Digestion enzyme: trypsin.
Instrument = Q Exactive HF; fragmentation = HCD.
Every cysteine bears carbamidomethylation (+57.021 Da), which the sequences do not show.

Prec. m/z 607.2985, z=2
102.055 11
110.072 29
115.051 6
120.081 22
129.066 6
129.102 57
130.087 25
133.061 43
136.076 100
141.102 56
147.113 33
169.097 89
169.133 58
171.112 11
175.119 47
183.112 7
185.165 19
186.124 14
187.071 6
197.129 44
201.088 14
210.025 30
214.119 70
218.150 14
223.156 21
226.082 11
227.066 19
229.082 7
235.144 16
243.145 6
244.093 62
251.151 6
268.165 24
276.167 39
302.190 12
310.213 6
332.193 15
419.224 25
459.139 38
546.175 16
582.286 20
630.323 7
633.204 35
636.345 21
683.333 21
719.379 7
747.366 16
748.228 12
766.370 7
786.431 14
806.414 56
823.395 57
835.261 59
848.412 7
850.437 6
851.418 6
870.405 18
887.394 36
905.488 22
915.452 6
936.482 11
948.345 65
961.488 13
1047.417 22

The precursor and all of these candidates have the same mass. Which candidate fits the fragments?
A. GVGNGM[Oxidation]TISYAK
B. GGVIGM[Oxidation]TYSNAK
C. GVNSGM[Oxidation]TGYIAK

GGVIGM[Oxidation]TYSNAK, choice B. Match counts for b and y ions: 3 for A, 9 for B and 2 for C.

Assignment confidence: firm
Fragment annotation: 136.076 (imm(Y)), 214.119 (b3), 129.102 (y1-H2O), 823.395 (y8-CH4SO), 887.394 (y8), 147.113 (y1), 419.224 (y4), 130.087 (y1-NH3), 683.333 (y6), 582.286 (y5), 332.193 (y3), 186.124 (a3), 218.150 (y2), 936.482 (y9-CH4SO), 766.370 (y7-CH4SO), 115.051 (b2)